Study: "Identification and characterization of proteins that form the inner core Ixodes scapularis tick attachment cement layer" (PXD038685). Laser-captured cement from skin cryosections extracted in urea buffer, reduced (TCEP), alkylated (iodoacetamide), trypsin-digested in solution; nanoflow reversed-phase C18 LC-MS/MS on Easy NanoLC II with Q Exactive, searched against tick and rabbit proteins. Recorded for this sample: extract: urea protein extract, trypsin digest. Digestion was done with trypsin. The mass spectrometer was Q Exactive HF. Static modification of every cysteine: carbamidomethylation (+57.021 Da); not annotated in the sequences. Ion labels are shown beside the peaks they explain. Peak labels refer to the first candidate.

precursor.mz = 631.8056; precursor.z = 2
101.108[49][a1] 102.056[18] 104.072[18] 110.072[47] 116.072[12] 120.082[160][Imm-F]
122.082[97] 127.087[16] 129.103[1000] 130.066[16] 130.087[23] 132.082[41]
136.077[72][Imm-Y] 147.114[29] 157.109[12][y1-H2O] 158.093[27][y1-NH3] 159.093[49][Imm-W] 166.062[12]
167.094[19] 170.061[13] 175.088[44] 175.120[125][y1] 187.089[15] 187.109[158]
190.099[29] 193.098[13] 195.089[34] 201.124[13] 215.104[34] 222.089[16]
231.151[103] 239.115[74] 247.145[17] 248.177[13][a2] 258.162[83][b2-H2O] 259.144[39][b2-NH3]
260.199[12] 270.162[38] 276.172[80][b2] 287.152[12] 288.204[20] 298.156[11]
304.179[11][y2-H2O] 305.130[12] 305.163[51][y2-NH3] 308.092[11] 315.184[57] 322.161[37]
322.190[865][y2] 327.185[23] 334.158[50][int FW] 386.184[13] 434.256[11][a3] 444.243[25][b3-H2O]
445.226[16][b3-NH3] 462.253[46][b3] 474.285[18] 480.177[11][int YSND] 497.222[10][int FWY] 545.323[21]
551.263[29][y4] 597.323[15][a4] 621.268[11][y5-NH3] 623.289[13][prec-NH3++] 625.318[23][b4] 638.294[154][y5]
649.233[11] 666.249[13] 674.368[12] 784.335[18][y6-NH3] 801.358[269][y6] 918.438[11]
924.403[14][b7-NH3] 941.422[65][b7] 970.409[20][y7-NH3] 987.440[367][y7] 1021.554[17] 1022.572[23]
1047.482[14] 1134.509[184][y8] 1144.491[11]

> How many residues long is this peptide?
Its length is 9 residues.

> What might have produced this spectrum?
KFWYSNDFR (confident, 99%)

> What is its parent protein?
Putative vitellogenin-1 (A0A4D5RGV6, Ixodes scapularis), residues 1048 to 1056 (other genes whose proteins hold it: 1).